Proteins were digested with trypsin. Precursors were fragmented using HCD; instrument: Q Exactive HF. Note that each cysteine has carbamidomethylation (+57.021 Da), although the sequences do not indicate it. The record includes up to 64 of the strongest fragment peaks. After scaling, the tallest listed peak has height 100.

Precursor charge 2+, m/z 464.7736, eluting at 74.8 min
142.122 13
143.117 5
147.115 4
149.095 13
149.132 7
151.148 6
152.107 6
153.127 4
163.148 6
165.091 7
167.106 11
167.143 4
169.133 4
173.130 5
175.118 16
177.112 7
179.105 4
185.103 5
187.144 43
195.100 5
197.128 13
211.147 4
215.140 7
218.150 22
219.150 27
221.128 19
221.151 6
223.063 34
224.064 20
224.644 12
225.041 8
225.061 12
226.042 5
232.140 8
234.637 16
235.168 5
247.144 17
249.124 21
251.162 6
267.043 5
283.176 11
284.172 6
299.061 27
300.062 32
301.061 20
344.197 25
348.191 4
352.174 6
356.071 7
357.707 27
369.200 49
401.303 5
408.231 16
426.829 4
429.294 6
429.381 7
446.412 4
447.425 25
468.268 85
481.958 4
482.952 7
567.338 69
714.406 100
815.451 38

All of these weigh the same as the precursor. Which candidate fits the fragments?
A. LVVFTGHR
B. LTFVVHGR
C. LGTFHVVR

Option B.

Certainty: near certain, 99%
Annotation: y(1) = 175.118; a(2) = 187.144; b(2)-H2O = 197.128; b(2) = 215.140; internal FV-CO = 219.150; internal TF-CO = 221.128; y(2) = 232.140; y(4)++ = 234.637; internal FV = 247.144; internal TF = 249.124; y(5)++ = 284.172; b(3)-H2O = 344.197; internal TFV = 348.191; y(3)-NH3 = 352.174; y(6)++ = 357.707; y(3) = 369.200; y(7)++ = 408.231; y(4) = 468.268; y(5) = 567.338; y(6) = 714.406; y(7) = 815.451